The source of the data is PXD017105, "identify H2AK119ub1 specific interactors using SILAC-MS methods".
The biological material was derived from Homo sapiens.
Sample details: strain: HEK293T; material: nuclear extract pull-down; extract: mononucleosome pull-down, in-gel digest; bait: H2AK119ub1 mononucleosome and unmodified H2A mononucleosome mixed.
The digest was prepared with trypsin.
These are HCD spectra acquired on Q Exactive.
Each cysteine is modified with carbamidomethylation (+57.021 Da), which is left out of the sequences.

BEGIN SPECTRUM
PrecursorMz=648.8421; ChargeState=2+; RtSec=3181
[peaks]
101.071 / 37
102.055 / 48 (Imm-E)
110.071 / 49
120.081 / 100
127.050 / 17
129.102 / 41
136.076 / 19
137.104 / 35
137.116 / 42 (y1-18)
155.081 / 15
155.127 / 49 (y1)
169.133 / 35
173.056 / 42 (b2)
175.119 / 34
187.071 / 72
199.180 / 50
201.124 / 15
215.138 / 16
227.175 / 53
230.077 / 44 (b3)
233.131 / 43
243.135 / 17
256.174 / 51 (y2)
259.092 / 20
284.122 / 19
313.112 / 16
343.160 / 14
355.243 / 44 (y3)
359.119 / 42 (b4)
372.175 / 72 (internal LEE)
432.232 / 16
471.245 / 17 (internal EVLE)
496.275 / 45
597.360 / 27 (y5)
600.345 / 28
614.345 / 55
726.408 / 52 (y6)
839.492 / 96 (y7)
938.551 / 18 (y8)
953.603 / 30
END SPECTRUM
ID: GDGEVLEEIVTK[Label:13C(6)15N(2)]
Certainty: 0.99
PTMs: a heavy SILAC label on K12
Theoretical neutral mass: 1295.6700 Da
Precursor mass error: -0.3 ppm
Matched intensity: 42%
Backbone bonds with an ion: 9 of 11
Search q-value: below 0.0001
Protein's organism: Homo sapiens
Observed mass: 1295.670 Da
Order not shown by the fragments: G1-D2, E8-I9